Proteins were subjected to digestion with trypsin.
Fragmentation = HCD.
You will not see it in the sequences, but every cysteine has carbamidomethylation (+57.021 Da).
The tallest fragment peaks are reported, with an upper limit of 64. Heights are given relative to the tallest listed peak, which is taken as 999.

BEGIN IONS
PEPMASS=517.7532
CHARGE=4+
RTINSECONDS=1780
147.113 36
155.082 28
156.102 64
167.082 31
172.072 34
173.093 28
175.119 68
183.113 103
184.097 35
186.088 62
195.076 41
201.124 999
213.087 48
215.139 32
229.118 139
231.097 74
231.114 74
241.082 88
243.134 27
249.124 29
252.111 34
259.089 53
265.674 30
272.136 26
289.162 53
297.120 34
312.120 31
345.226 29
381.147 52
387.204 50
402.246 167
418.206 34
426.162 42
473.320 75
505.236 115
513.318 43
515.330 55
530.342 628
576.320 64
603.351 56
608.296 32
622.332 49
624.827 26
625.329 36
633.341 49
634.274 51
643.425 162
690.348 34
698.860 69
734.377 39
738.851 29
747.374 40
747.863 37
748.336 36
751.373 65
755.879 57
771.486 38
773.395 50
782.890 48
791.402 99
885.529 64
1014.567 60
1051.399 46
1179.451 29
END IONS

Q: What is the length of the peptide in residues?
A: A total of 18 residues.

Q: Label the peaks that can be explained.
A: 201.12 is a2, 530.34 is y5, 643.43 is y6, 229.12 is b2, 791.40 is y14²⁺, 473.32 is y4, 698.86 is y12²⁺, 576.32 is y10²⁺, 885.53 is y8, 186.09 is internal AN, 1014.57 is y9, 755.88 is y13²⁺, 633.34 is y11²⁺, 782.89 is y14-NH3²⁺, 513.32 is y5-NH3, 747.37 is y13-NH3²⁺, 771.49 is y7, 625.33 is y11-NH3²⁺ 13C, 147.11 is y1, 252.11 is internal NH, 690.35 is y12-NH3²⁺, 215.14 is internal LE-CO, 265.67 is y5²⁺, 243.13 is internal LE, 624.83 is y11-NH3²⁺

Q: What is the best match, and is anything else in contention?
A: DLEEANMNHENQLGGLRK (near certain)

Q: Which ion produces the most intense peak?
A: At m/z 201.124 the ion is a2, which denotes the first 2 residues (DL), charge 1+, minus CO.

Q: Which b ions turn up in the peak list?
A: b2.

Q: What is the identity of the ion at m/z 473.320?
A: m/z 473.320 represents y4, namely the last 4 residues (GLRK), charge 1+.

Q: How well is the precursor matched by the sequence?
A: The error is +1.6 ppm relative to the theoretical m/z of 517.7524.